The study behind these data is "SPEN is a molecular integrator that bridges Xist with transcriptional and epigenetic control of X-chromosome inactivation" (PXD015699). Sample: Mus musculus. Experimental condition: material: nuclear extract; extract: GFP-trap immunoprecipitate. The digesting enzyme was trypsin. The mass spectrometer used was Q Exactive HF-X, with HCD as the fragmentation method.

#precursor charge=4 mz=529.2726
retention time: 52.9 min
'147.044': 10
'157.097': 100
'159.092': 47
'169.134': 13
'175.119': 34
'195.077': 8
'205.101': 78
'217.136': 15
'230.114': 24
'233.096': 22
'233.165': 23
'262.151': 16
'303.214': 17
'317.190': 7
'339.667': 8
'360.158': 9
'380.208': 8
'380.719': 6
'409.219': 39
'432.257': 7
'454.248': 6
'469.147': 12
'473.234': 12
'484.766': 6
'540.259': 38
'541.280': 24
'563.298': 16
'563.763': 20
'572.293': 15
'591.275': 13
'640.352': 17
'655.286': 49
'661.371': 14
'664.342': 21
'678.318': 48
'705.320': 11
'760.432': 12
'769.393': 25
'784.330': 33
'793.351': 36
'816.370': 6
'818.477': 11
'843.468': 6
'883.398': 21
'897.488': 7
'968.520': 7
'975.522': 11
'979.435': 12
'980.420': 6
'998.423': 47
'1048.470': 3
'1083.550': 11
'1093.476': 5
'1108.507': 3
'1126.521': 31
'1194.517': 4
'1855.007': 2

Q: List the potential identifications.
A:
1. FLESNPVMIDAKEVSAAHR [0.99]

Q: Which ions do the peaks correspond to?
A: 175.119 = y1; 233.165 = a2; 454.248 = y4; 484.766 = y9^2+; 541.280 = y5; 591.275 = b5; 640.352 = y6; 664.342 = y12^2+; 769.393 = y7; 897.488 = y8; 968.520 = y9; 1083.550 = y10

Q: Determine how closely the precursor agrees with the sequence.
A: Compared with the calculated m/z (529.2729), the error amounts to -0.6 ppm.

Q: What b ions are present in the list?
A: b5.